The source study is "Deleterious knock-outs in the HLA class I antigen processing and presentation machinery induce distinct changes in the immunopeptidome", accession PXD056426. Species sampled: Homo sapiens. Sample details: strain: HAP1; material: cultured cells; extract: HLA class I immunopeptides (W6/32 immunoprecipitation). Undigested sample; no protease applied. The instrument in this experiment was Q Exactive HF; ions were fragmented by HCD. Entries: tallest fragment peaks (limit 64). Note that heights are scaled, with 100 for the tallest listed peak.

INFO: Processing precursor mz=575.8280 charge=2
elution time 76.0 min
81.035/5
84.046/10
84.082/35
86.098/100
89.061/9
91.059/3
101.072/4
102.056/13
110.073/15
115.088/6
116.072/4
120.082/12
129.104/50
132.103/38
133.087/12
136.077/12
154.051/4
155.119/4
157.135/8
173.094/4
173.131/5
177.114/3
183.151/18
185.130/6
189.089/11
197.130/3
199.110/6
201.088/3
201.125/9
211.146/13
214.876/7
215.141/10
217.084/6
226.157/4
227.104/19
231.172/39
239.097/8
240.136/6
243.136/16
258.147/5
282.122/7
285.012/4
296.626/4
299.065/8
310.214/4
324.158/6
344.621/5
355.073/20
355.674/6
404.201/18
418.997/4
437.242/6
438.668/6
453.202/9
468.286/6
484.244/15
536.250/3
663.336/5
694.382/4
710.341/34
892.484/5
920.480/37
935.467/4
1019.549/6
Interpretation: KEPEPEPIVL
ID confidence: near certain
PTMs: none
Elemental formula: C53H87N11O17
Intensity explained: 52%
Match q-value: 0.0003
Organism: Homo sapiens
Precursor neutral mass: 1149.641 Da
Residues whose order the peaks leave open: K1-E2, P3-E4, P5-E6
Ions assigned: 84.046 [imm E-H2O] | 84.082 [imm K-NH3] | 86.098 [imm L/I] | 102.056 [imm E] | 132.103 [y_1] | 231.172 [y_2] | 240.136 [b_2-H2O] | 258.147 [b_2] | 310.214 [internal-PIV] | 324.158 [internal-PEP] | 355.674 [b_6++] | 404.201 [b_7++] | 437.242 [internal-PEPI] | 453.202 [internal-EPEP] | 484.244 [b_4] | 663.336 [internal-PEPEPI] | 710.341 [b_6] | 892.484 [a_8] | 920.480 [b_8] | 1019.549 [b_9]